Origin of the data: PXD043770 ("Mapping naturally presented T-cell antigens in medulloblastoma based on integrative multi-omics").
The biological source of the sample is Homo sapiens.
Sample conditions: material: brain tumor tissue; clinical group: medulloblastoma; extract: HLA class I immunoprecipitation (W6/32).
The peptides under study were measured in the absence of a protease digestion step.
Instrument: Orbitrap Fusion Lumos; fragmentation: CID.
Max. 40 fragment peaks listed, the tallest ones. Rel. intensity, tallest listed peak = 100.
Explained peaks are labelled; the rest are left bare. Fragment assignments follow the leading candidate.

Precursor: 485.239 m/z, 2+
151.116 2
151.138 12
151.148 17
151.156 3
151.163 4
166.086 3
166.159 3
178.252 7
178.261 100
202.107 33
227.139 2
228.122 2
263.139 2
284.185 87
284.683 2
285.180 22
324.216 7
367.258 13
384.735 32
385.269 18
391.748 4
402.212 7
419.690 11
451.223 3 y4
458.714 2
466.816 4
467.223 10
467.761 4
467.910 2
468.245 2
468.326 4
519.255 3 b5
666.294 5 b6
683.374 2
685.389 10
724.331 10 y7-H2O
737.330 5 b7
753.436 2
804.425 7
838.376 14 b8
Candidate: VQGSFM[Oxidation]ATI
Assignment confidence: 90%
Mods: oxidation on M6
Elemental formula: C42H68N10O14S
Monoisotopic mass: 968.4637 Da
Intensity explained: 8%
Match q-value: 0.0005
Organism: Homo sapiens
Neutral mass: 968.463 Da
Order taken from the database: V1-F5